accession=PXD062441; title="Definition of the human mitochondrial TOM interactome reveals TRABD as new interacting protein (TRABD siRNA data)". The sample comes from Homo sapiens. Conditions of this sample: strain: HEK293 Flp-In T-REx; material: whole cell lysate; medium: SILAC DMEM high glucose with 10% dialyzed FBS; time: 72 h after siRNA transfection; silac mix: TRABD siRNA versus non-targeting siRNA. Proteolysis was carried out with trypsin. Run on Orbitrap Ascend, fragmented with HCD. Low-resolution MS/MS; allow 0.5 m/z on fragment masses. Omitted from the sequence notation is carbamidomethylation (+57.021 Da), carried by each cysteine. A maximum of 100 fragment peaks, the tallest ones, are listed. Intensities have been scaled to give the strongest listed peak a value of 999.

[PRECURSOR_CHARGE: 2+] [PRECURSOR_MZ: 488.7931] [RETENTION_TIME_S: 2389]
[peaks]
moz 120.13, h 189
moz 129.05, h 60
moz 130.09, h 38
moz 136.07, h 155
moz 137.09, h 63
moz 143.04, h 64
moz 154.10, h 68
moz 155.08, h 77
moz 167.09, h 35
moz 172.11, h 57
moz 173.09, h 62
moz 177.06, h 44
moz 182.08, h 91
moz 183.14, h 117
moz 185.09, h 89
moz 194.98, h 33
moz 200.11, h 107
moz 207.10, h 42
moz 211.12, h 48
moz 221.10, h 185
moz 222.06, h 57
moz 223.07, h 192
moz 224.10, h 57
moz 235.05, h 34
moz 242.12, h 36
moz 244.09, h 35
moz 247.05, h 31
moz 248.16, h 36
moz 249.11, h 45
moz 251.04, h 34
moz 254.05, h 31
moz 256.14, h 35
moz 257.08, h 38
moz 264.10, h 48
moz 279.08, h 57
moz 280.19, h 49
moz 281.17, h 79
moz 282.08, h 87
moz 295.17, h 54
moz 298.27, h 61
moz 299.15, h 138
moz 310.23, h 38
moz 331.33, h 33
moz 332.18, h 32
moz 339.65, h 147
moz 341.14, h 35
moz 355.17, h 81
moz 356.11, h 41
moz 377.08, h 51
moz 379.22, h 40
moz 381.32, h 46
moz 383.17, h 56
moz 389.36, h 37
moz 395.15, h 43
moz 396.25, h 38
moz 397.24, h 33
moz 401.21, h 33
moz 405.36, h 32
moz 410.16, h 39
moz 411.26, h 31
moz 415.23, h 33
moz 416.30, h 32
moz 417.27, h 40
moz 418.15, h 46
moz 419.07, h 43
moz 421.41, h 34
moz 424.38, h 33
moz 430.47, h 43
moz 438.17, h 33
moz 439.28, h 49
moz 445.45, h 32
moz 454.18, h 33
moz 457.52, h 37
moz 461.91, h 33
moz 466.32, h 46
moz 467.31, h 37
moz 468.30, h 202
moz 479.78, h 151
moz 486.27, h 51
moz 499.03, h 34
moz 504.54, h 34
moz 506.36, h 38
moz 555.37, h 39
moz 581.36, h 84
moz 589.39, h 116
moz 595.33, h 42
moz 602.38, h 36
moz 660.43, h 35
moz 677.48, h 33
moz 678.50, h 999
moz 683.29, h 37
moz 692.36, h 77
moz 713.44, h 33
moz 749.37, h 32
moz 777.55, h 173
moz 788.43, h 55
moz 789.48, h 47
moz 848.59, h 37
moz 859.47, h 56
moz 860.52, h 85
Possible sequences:
  QAVPISVPR[Label:13C(6)15N(4)] | confident
Theoretical neutral mass: 975.5741 Da
Error: -2.5 ppm
Backbone bonds with an ion: 7 of 8
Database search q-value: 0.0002
Assignments: y1 = 185.09 | y3 = 381.32 | y4 = 468.30 | y5 = 581.36 | y6 = 678.50 | y6^2 = 339.65 | y7 = 777.55 | y8 = 848.59 | b2 = 200.11 | b3 = 299.15 | y1-18 = 167.09 | y6-18 = 660.43 | b2-18 = 182.08 | b2-17 = 183.14 | b3-18 = 281.17 | b4-17 = 379.22 | b7-18 = 677.48 | a2 = 172.11 | b3-17 or y2 = 282.08 | parent-18^2 = 479.78